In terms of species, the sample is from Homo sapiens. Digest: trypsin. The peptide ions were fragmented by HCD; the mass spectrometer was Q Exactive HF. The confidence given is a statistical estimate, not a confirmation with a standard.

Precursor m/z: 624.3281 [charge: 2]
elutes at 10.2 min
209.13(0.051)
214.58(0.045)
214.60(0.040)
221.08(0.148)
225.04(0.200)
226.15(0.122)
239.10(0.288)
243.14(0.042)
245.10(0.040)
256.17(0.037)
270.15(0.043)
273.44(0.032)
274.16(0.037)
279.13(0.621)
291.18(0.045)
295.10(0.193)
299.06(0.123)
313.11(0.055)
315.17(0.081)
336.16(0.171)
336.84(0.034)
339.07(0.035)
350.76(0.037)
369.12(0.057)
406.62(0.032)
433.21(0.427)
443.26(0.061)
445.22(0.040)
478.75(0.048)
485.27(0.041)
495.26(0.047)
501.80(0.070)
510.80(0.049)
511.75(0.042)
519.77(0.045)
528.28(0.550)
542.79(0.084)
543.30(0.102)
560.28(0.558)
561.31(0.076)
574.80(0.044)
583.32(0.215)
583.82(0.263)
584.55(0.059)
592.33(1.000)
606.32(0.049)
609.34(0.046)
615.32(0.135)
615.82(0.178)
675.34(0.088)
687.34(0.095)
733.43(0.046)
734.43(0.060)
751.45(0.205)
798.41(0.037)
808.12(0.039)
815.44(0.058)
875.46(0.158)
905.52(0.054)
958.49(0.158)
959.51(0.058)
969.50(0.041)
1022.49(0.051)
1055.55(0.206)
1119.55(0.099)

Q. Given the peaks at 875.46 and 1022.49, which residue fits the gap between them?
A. For a gap of 147.03, the match is methionine (M) with oxidation, with residue mass 147.04.

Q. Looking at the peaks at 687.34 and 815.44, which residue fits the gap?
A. The spacing comes out at 128.10. That corresponds to lysine (K), residue mass 128.09.

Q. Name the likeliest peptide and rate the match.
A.
- KPM(+15.99)K(+72.02)NKPGPY: 0.85
- none of these: 0.15

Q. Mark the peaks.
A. 279.13: y2; 336.16: y3; 433.21: y4; 561.31: y5; 675.34: y6; 875.46: y7; 1022.49: y8; 511.75: y8++; 1119.55: y9; 560.28: y9++; 226.15: b2; 687.34: b5; 815.44: b6; 485.27: b8++; 1055.55: y9-CH4SO; 528.28: y9-CH4SO++; 209.13: b2-NH3; 751.45: b6-CH4SO; 798.41: b6-NH3; 905.52: b8-CH4SO; 592.33: precursor-CH4SO++; 615.32: precursor-H2O++; 615.82: precursor-NH3++; 443.26: K(+72.02)NK internal

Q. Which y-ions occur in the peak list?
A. y2, y3, y4, y5, y6, y7, y8 and y9.